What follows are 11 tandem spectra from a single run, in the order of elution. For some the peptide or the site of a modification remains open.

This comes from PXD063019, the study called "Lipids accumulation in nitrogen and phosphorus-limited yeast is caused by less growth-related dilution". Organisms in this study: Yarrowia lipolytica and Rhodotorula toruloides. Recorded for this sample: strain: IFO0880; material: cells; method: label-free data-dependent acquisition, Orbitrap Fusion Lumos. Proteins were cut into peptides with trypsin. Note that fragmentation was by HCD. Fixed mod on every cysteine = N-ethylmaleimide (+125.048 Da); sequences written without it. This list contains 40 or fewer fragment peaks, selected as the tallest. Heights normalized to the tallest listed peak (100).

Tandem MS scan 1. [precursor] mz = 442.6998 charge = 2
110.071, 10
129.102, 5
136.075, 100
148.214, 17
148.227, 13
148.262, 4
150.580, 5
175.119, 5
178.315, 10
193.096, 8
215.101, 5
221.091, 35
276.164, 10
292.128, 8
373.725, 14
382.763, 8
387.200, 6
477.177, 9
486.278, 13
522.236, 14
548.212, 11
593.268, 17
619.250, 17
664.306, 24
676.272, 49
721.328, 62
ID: YQAEM(+15.99)AR
Chance of being right: 0.75
Marked peaks:
mz,ion
136.08,Y immonium
175.12,y1
292.13,b2
522.24,y4
593.27,y5
721.33,y6

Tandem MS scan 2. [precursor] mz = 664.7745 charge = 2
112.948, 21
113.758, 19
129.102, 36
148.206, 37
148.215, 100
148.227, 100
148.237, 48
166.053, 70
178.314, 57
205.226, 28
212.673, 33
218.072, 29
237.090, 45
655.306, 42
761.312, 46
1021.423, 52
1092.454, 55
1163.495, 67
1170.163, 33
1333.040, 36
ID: no reliable match

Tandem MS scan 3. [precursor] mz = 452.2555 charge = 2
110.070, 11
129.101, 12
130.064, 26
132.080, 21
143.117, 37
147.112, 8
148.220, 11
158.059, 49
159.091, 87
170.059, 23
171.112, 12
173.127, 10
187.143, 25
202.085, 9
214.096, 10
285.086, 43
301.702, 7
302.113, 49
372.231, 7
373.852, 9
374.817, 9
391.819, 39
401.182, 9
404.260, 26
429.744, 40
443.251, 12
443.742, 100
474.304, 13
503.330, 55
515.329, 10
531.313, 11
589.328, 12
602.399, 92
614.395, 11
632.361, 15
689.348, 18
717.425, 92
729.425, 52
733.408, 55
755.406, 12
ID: not identified

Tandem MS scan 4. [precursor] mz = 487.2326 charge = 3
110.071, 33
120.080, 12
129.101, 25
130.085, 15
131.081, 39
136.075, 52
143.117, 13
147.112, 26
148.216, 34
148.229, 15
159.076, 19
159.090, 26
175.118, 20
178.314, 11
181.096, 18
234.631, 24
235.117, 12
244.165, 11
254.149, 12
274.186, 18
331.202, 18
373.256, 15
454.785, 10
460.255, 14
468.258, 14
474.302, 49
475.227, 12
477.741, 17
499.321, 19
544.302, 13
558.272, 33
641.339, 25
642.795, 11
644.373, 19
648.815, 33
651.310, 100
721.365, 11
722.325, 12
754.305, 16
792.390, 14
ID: not identified

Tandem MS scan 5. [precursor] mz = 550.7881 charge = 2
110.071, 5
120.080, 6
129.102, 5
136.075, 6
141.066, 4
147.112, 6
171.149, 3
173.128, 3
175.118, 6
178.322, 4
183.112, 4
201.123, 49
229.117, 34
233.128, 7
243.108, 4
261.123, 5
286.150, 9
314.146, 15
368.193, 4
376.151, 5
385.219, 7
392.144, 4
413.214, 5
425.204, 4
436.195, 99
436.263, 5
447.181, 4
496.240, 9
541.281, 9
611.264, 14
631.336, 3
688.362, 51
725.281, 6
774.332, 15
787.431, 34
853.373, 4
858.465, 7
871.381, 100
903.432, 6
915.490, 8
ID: GGAGAVGEEVVR
Chance of being right: 0.98
Marked peaks:
mz,ion
175.12,y1
243.11,b4
286.15,a5
314.15,b5
385.22,y7-H2O^2+
413.21,b6
631.34,y5
688.36,y6
787.43,y7
858.47,y8
915.49,y9

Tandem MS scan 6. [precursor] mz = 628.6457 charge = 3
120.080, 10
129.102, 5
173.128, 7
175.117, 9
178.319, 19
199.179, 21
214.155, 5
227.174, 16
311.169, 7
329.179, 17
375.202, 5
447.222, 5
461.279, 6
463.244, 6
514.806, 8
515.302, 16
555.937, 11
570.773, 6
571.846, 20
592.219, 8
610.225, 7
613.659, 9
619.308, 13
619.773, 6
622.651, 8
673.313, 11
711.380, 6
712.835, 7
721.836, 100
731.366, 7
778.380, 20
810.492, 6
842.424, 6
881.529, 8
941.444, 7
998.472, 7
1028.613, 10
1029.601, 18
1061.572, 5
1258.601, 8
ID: LSQLPSPYGHSDGEGIAR
Chance of being right: 0.90
Marked peaks:
mz,ion
173.13,a2
175.12,y1
311.17,b3-H2O
329.18,b3
622.65,p-H2O^3+
673.31,y13^2+
712.84,y14-H2O^2+
721.84,y14^2+
778.38,y15^2+
842.42,y16^2+
941.44,y9
998.47,y10
1258.60,y12

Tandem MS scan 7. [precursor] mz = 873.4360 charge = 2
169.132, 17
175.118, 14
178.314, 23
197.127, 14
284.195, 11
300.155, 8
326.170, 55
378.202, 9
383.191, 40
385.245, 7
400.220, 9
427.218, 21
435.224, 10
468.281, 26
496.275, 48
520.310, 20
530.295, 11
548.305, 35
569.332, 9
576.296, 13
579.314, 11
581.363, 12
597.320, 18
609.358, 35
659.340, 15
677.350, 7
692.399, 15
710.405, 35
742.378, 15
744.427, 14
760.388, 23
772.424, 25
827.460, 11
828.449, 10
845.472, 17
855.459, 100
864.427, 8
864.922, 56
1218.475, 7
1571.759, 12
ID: no peptide assigned

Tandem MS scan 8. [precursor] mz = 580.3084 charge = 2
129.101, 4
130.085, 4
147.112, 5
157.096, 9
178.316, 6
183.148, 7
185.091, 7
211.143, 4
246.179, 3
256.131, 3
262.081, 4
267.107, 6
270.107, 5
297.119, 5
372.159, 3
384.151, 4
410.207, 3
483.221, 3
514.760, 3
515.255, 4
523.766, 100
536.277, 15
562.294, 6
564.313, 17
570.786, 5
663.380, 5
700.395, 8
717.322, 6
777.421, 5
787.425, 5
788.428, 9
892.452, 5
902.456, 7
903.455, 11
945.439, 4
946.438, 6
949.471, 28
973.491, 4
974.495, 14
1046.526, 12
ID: no reliable match

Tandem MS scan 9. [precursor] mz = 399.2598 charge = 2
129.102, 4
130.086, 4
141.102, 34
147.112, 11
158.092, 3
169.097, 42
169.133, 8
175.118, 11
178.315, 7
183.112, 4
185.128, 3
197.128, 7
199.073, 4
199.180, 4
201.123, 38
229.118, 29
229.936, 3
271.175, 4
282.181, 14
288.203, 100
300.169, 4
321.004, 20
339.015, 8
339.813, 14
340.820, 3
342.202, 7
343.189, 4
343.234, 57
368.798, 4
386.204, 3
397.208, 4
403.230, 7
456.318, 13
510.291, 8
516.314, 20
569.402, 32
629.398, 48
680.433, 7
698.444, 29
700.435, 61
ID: VEILPVK
Chance of being right: 0.90
Marked peaks:
mz,ion
129.10,y1-H2O
130.09,y1-NH3
147.11,y1
201.12,a2
229.12,b2
342.20,b3
343.23,y3
456.32,y4
569.40,y5
680.43,y6-H2O
698.44,y6

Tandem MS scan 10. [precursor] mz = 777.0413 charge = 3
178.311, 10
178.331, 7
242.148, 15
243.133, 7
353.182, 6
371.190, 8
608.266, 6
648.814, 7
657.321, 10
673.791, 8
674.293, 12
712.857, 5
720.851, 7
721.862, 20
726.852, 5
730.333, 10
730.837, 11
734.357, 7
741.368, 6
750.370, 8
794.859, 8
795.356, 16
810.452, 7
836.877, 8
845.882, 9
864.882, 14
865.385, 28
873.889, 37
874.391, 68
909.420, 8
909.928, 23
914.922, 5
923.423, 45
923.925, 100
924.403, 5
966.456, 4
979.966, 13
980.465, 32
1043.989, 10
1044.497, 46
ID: unknown

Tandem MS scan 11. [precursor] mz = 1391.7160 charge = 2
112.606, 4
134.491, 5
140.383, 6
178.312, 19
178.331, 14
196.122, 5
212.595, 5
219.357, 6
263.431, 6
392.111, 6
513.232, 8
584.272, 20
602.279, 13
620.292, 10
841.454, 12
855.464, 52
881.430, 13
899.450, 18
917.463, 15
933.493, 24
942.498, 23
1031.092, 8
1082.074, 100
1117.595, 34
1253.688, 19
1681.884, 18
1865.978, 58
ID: STTSTAAPSLPSPSPFPTLSPPSQASLR
Chance of being right: 0.90
Marked peaks:
mz,ion
602.28,b7-H2O
620.29,b7
841.45,y16^2+
855.46,y8
899.45,b10-H2O
917.46,b10
933.49,y18^2+
942.50,y9
1082.07,y21^2+
1117.60,y22^2+
1253.69,y12
1681.88,y16
1865.98,y18